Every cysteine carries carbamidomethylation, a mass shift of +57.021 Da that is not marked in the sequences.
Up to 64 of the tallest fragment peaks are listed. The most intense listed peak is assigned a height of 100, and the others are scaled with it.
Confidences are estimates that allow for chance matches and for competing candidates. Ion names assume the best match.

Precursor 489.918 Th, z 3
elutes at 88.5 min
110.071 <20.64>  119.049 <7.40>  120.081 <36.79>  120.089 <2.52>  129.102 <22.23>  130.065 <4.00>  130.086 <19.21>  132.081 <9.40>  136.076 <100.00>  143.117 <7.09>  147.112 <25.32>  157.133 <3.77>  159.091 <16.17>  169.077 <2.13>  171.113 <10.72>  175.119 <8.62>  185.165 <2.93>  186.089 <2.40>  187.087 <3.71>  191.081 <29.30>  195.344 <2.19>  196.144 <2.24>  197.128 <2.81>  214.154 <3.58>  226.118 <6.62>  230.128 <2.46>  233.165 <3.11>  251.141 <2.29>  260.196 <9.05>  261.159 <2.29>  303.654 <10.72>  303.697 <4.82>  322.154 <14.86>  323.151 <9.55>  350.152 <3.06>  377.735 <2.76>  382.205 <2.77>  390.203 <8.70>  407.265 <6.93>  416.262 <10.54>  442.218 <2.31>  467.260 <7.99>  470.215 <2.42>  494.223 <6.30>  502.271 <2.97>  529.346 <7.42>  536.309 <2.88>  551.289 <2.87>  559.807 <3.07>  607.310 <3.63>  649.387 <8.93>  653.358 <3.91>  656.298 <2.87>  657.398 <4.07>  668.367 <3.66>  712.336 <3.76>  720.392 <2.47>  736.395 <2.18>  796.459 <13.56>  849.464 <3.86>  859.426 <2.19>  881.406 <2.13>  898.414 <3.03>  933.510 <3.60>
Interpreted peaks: {"y1 +K": 147.112, "y2 +L": 260.196, "y3 +F": 407.265, "y4 +E": 536.309, "y5 +I": 649.387, "y6 +F": 796.459, "y7 +H": 933.510, "y7²⁺": 467.260, "y9²⁺ +AN": 559.807, "b2 +YW": 350.152, "y1-H2O": 129.102, "y1-NH3": 130.086, "y9-NH3²⁺": 551.289, "a2": 322.154, "internal FI-CO": 233.165, "internal FI": 261.159, "internal FIE": 390.203, "internal ANHF": 470.215, "imm H": 110.071, "imm F": 120.081, "imm Y": 136.076, "imm W": 159.091}
Proposed peptide: YWANHFIEFLK (almost certain)
Mods: none
Elemental formula: C74H98N16O16
Monoisotopic mass: 1466.7347 Da
Share of listed intensity explained: 61%
Bonds covered: 8 of 10
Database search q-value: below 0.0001
Observed mass: 1466.732 Da

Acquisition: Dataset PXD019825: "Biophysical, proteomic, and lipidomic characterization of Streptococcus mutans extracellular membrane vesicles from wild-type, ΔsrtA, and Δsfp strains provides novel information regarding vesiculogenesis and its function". Source species: Streptococcus mutans serotype C. The sample: material: cytoplasmic membrane; medium: Terleckyj defined medium; genotype: wild type. The digestion used trypsin. Instrument: Q Exactive HF.